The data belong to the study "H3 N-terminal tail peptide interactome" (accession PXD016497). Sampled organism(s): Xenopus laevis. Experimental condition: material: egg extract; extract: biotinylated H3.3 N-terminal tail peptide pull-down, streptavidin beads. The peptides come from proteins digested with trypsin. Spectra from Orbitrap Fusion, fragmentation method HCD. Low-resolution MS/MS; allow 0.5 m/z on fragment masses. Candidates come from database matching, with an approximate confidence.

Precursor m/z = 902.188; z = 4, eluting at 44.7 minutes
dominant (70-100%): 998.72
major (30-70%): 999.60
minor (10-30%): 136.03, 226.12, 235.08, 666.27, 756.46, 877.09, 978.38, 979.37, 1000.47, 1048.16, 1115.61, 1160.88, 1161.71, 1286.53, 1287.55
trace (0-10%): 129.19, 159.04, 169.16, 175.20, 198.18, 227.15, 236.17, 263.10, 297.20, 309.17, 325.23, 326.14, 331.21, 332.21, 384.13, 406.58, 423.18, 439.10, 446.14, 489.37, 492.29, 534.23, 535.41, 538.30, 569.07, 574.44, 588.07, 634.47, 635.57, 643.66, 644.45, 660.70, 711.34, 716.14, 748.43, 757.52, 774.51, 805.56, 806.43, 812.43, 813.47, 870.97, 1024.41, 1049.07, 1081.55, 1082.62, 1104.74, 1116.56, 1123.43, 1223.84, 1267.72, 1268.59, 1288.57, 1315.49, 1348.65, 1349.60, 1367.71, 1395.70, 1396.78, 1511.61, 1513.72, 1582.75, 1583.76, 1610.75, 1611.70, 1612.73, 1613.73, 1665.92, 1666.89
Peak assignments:
  136.03 imm Y
  159.04 imm W
  175.20 y1
  235.08 a2
  263.10 b2
  331.21 y3
  538.30 b10++
  574.44 y5
  634.47 y11++
  666.27 y18+++
  711.34 y6
  756.46 b14++
  812.43 y7
  813.47 y7 M+1
  877.09 y24+++
  978.38 b9
  979.37 b9 M+1
  998.72 y18++
  1081.55 y10
  1115.61 y31+++
  1160.88 y21++ or b22-H2O++
  1267.72 y11
  1286.53 b12
  1287.55 b12 M+1
  1395.70 y12
  1610.75 b15
  1611.70 b15 M+1
Candidates:
- YVGGSDRDQPPNPQVPASQCNQWVGITHKDVGR (0.99)
Modifications: none
Matched intensity: 52%
Bonds covered: 14 of 32
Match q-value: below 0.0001
Neutral mass: 3604.723 Da
Order taken from the database: Y1-V2, G3-Q9, P11-N12, P13-Q14, P16-N21, V24-I26, K29-D30, V31-G32